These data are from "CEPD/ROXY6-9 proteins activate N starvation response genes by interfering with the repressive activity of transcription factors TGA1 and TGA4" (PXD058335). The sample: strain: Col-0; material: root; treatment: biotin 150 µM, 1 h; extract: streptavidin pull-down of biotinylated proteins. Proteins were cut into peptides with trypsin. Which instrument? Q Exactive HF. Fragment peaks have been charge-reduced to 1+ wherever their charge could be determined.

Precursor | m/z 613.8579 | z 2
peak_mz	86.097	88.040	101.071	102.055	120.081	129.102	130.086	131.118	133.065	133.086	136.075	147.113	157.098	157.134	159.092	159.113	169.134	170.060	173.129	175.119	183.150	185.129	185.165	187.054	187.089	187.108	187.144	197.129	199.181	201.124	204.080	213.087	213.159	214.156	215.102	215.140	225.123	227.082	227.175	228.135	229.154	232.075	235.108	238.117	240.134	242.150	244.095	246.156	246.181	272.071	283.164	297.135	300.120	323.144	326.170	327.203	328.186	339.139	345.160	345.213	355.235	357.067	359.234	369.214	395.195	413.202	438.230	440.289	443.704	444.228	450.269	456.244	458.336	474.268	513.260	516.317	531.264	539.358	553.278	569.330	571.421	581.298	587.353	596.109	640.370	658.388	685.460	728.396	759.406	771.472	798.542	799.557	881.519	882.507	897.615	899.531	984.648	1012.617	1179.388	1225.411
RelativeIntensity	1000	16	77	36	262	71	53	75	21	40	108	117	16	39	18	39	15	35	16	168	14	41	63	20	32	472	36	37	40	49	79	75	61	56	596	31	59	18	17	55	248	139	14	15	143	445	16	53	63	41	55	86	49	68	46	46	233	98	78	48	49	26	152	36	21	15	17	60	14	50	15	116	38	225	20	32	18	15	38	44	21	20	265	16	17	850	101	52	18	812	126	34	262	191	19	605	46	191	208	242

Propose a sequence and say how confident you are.
DVIQLALDLAR - 0.99

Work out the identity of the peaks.
immonium L/I: 86.10
y6: 658.39
y7: 771.47
y8: 899.53
b2: 215.10
a2: 187.11
int(IQ): 242.15
y5: 587.35
y8-H2O: 881.52
b3: 328.19
y4: 474.27
y9: 1012.62
y8-NH3: 882.51
y1: 175.12
b4: 456.24
immonium Q: 101.07
int(VI-CO): 185.17
int(VI): 213.16
int(IQ-CO): 214.16
y2: 246.16
int(IQL): 355.24
b5: 569.33
int(LA): 185.13
int(LA-CO): 157.13
b6: 640.37
b4-H2O: 438.23
a1: 88.04
y8++: 450.27

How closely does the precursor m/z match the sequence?
m/z (calc) = 613.8588; error = -1.5 ppm.

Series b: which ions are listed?
b2, b3, b4, b5 and b6.

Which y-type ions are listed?
y1, y2, y4, y5, y6, y7, y8 and y9.

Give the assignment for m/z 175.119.
The peak at m/z 175.119 is the ion y1, which here means the last residue (R), charge 1+.